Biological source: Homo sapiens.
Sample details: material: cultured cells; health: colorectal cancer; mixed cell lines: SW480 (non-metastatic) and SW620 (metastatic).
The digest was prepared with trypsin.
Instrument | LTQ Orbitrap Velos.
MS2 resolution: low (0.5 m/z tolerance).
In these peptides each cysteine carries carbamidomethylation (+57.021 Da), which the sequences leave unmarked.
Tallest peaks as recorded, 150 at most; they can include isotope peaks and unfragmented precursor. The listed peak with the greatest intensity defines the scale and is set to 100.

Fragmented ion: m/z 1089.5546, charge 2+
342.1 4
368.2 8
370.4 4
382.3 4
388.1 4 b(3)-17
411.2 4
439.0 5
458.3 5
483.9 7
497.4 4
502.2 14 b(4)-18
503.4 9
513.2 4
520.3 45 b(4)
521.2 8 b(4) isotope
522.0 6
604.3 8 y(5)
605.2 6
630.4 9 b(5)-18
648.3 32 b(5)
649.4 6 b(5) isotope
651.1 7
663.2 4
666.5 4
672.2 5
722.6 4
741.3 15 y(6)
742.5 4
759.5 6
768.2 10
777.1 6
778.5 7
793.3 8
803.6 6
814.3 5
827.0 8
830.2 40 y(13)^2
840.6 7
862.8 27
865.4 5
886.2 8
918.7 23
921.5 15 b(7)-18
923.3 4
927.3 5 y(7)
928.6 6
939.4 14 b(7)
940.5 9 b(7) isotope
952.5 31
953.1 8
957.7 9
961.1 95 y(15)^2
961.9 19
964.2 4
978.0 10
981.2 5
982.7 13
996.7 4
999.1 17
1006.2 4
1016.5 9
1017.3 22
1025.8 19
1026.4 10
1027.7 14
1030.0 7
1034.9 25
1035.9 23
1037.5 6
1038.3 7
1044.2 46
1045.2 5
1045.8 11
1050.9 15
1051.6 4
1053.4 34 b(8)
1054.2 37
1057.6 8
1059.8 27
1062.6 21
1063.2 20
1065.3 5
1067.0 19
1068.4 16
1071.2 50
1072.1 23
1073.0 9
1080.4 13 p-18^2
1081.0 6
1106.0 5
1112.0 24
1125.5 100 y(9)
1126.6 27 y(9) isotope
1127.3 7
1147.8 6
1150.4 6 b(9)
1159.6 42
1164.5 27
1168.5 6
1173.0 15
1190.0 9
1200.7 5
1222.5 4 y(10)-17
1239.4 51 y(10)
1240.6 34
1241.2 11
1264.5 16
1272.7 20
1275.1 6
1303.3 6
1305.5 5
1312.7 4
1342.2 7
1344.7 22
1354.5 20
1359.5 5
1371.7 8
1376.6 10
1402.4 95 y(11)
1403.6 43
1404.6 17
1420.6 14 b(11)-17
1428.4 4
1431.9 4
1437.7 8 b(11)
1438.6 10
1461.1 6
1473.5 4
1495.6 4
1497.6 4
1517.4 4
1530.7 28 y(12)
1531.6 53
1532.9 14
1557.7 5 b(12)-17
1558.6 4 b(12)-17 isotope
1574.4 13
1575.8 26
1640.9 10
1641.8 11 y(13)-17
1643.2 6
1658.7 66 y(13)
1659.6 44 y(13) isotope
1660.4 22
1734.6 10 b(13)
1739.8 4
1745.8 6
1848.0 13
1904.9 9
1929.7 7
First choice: KEFDKKYNPTWHCIVGR - near certain, 99%
Modified residues: only the fixed ones
Share of listed intensity explained: 37%
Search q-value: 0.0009
Stretches of unproven order: K1-E2, F3-D4, I14-R17